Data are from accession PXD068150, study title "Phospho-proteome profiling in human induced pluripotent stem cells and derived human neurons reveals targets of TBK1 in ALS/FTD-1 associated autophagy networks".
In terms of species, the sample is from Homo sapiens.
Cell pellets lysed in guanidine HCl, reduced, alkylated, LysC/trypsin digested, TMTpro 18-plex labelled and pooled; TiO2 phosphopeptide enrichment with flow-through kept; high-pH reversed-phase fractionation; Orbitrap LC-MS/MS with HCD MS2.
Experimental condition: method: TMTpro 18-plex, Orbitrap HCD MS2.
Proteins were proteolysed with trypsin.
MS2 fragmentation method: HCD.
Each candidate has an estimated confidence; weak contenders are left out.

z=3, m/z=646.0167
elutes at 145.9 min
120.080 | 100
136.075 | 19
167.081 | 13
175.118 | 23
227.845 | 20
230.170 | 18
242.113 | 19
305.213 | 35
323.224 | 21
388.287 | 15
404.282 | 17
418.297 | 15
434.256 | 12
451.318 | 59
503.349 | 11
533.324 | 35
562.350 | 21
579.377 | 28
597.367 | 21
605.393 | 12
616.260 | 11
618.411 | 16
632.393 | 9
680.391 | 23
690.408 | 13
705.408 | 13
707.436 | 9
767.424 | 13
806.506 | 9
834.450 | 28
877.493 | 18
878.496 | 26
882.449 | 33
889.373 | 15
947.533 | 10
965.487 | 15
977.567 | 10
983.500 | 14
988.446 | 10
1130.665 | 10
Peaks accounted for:
y1 +K(tmtpro): 451.318
y2 +Q: 579.377
y3 +Q: 707.436
y4 +V: 806.506
b1 +(tmtpro)-L: 418.297
b2 +D: 533.324
b3 +F: 680.391
b4 +S: 767.424
b5 +D: 882.449
b6 +T: 983.500
y2-NH3: 562.350
y3-NH3: 690.408
b6-H2O: 965.487
immonium F: 120.080
intact tag: 305.213
Leading candidate: (tmtpro)-LDFSDTM(ox)VQQK(tmtpro) (firm)
Modified residues: a TMTpro tag on the N-terminus, oxidation on M7 and a TMTpro tag on K11; Calculated monoisotopic mass: 1935.0269 Da; Explained intensity: 52%; Source protein: Serine/threonine-protein kinase N2 (PKN2, Q16513); Protein's organism: Homo sapiens; Stretches of unproven order: none